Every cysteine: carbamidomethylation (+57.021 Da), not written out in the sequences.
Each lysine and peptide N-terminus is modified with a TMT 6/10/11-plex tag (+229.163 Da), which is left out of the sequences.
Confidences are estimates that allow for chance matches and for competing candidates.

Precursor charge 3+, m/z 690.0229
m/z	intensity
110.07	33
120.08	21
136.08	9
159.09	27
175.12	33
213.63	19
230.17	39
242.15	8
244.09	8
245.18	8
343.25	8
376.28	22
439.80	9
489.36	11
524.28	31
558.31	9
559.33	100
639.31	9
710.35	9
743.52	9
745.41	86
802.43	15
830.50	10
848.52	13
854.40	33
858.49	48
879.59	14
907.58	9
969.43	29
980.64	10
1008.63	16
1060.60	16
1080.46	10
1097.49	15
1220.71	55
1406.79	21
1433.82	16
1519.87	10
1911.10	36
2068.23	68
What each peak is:
175.12  y1 +R
524.28  y4 +TFT
639.31  y5 +D
710.35  y6 +A
854.40  y8 +GS
969.43  y9 +D
1097.49  y10 +Q
343.25  b1 +L
559.33  b3 +TD
745.41  b4 +W
858.49  b5 +I
1080.46  y10-NH3
830.50  a5
242.15  int(LQ)
244.09  int(QD)
120.08  immonium F
159.09  immonium W
230.17  intact tag
Best hit: LTDWILQDGSADTFTR, probability 0.99
Modifications: only the fixed ones; Molecular formula: C89[13C]4H143N22[15N]O30; Calculated mass: 2067.0476 Da; Precursor mass error: -0.3 ppm; Intensity explained: 55%; Source protein: Antigen peptide transporter 1 (TAP1, Q03518); Residues: 211-226; Protein's organism: Homo sapiens

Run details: Material from Homo sapiens was analysed. Sample conditions: material: esophageal biopsy; multiplexed: Barrett's esophagus, paired adjacent normal and non-Barrett's control biopsies. Digestion enzyme: trypsin. Instrument of acquisition: Q Exactive HF-X. Processing: isotope clusters collapsed and converted to charge 1; other peaks left as measured.